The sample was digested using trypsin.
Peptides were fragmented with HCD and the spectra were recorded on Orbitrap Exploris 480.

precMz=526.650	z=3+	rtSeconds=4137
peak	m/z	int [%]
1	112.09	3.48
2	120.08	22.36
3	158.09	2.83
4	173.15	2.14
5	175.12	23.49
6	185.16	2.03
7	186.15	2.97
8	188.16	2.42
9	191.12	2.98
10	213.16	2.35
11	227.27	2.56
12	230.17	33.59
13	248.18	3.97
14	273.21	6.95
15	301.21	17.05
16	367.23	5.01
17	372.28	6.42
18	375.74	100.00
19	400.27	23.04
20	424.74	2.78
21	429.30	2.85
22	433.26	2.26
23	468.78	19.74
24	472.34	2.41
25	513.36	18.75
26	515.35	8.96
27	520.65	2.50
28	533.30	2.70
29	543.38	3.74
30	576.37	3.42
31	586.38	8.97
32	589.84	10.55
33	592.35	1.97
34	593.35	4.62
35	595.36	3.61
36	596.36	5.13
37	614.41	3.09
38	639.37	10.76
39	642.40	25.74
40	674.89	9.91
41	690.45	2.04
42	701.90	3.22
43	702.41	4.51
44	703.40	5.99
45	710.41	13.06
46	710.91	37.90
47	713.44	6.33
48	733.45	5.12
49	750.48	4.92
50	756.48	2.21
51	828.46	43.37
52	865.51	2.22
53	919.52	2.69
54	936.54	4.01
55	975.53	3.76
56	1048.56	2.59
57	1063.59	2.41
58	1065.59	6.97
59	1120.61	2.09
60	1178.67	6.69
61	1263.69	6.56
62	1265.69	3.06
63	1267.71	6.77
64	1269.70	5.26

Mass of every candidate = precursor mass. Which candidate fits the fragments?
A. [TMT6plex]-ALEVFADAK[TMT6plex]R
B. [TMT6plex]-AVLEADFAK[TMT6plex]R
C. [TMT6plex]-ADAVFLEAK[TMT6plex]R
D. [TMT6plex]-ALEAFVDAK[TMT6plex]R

(B)
Matched b and y ions stand at 8 for A, 19 for B, 5 for C and 5 for D.

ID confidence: 99%
Identified fragments:
175.12 → y1 +R
750.48 → y4 +FAK[TMT6plex]
375.74 → y4 2+
865.51 → y5 +D
433.26 → y5 2+
936.54 → y6 +A
468.78 → y6 2+
1065.59 → y7 +E
533.30 → y7 2+
1178.67 → y8 +L
589.84 → y8 2+
639.37 → y9 2+ +V
301.21 → b1 +[TMT6plex]-A
400.27 → b2 +V
513.36 → b3 +L
642.40 → b4 +E
713.44 → b5 +A
828.46 → b6 +D
975.53 → b7 +F
158.09 → y1-NH3
515.35 → y2-NH3
586.38 → y3-NH3
733.45 → y4-NH3
367.23 → y4-NH3 2+
424.74 → y5-NH3 2+
919.52 → y6-NH3
1048.56 → y7-NH3
273.21 → a1
372.28 → a2
614.41 → a4
520.65 → prec-H2O 3+
185.16 → internal VL-CO
213.16 → internal VL
429.30 → internal AK[TMT6plex]
576.37 → internal FAK[TMT6plex]
112.09 → immonium R-NH3
120.08 → immonium F
230.17 → cleaved tag